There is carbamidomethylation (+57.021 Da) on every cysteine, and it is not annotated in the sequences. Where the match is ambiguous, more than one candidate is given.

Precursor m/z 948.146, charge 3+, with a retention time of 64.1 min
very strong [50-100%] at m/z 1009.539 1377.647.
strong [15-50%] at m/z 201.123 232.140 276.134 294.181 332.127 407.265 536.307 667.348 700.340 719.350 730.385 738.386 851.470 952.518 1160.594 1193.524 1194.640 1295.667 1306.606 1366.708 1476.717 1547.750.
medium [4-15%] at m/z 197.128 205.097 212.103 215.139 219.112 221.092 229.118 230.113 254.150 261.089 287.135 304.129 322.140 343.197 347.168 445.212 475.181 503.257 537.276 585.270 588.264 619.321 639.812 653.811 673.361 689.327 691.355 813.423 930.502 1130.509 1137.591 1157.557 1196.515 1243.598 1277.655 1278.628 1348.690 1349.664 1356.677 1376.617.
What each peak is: 197.128 internal TI-H2O | 201.123 internal DL-CO | 212.103 internal ATG-H2O | 215.139 internal TI | 221.092 b2 | 229.118 internal DL | 230.113 internal ATG | 261.089 internal ME | 287.135 internal TGQ | 294.181 y2 | 304.129 b3-H2O | 322.140 b3 | 332.127 internal AME | 343.197 internal AVAT | 407.265 y3 | 445.212 internal IAME | 475.181 internal PFDD | 536.307 y4 | 588.264 b10-H2O²⁺ | 653.811 b11²⁺ | 667.348 y5 | 689.327 b12²⁺ | 691.355 a6 | 719.350 b6 | 738.386 y6 | 851.470 y7 | 952.518 y8 | 1009.539 y9 | 1137.591 y10 | 1193.524 b10 | 1277.655 y12-H2O | 1295.667 y12 | 1306.606 b11 | 1348.690 y13-H2O | 1366.708 y13 | 1377.647 b12 | 1476.717 b13 | 1547.750 b14
Peptide call: GYTFIHPFDDLAVATGQGTIAMEIFK, confident, 99%
Formula: C132H196N30O38S | Calculated mass: 2841.4048 Da | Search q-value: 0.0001 | Measured neutral mass: 2841.416 Da | Order not fixed by the main ion series: G1-Y2, F4-H6, P7-D10, T15-G16, F25-K26

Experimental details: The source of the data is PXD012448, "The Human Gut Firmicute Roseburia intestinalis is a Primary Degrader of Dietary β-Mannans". This one is from Roseburia intestinalis L1-82. Sample conditions: strain: L1-82; genome: PRJNA30005; medium: YCFA with 0.5% glucose; time: mid-exponential phase. Protein digestion was performed with trypsin. Recorded with HCD fragmentation (instrument: Q Exactive).